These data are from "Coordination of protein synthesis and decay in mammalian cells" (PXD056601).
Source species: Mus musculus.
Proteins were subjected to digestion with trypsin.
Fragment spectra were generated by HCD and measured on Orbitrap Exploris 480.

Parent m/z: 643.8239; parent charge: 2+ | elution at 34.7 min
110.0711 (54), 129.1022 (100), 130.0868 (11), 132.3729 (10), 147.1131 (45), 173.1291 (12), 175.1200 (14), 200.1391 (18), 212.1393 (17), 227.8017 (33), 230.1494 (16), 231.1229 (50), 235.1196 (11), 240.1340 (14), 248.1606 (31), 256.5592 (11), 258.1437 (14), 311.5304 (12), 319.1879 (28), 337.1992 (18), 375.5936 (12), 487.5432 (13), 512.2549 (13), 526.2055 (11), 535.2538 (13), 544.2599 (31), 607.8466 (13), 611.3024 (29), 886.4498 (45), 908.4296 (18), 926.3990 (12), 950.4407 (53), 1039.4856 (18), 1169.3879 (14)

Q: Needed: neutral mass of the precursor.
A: M = (m/z − 1.00728) × 2 = 1285.633 Da.

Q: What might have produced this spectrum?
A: AKHPM(+15.99)DTEITK
Reliability: near certain, 99%

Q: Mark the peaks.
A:
129.10 → y1-18
110.07 → H immonium
950.44 → y8
886.45 → y8-64
147.11 → y1
248.16 → y2
544.26 → y9^2
319.19 → b3-18
337.20 → b3
1039.49 → b9
200.14 → b2
230.15 → y2-18
535.25 → y9-18^2
512.25 → y9-64^2
926.40 → b8
130.09 → y1-17
235.12 → internal-HP

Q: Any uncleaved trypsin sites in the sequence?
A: 1, namely after K2.

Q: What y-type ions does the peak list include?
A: y1, y2, y8 and y9.